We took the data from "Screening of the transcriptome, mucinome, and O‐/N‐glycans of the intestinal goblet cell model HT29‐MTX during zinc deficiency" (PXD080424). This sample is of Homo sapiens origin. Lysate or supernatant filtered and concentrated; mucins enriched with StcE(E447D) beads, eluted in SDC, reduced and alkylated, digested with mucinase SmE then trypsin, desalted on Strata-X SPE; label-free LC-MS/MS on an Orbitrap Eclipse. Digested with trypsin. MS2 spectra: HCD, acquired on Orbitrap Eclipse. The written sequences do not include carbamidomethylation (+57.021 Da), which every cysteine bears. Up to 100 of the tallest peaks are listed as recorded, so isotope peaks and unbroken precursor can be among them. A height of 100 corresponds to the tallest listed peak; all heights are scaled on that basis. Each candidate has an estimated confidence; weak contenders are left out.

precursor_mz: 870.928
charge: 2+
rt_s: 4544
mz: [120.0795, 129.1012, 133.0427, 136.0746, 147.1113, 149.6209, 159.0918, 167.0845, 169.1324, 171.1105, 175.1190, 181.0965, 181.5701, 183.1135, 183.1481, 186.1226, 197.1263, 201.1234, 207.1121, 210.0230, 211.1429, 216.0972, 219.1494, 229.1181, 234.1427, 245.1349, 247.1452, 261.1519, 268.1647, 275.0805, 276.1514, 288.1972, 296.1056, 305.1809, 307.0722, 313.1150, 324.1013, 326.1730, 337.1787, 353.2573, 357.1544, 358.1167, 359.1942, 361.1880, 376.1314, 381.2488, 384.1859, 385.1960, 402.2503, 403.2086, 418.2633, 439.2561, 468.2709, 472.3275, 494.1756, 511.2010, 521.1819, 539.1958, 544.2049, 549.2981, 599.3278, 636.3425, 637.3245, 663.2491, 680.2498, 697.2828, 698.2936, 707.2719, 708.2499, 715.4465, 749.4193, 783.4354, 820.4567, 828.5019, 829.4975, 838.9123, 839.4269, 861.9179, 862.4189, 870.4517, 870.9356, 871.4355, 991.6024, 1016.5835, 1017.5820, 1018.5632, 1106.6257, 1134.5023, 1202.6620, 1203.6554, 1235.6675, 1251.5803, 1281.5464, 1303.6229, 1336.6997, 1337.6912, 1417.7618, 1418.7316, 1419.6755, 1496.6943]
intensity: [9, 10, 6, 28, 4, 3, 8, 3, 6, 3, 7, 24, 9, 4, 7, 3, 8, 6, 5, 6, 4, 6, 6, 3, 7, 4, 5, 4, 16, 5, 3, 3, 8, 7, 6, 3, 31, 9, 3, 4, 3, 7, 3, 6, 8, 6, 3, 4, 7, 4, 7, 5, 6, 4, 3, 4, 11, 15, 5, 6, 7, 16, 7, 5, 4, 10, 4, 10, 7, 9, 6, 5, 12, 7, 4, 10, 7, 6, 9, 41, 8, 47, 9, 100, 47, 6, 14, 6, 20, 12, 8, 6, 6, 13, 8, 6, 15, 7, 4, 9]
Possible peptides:
  YCNTWPVAISMLASK: 99%
Elemental formula: C78H121N19O22S2 | Backbone bonds with an ion: 11 of 14 | Protein match: Sorbitol dehydrogenase (SORD, Q00796) | Neutral mass: 1739.841 Da | Order taken from the database: Y1-C2, N3-T4, P6-V7
Peak labels: 1016.5835 = y10, 1017.5820 = y10 13C, 324.1013 = b2, 136.0746 = Imm-Y, 1202.6620 = y11, 268.1647 = int. PVA, 636.3425 = y6, 539.1958 = b4, 1417.7618 = y13, 820.4567 = y8, 1203.6554 = y11 13C, 521.1819 = b4-18, 129.1012 = y1-18, 707.2719 = b5-18, 862.4189 = precursor-17^2, 296.1056 = a2, 197.1263 = int. PV, 159.0918 = Imm-W, 708.2499 = b5-17, 234.1427 = y2, 305.1809 = y3, 418.2633 = y4, 861.9179 = precursor-18^2, 169.1324 = int. PV-28, 201.1234 = int. IS, 133.0427 = Imm-C(cam), 216.0972 = int. NT, 549.2981 = y5, 381.2488 = int. PVAI, 749.4193 = y7, 275.0805 = int. CN, 147.1113 = y1, 183.1135 = int. IS-18, 171.1105 = int. VA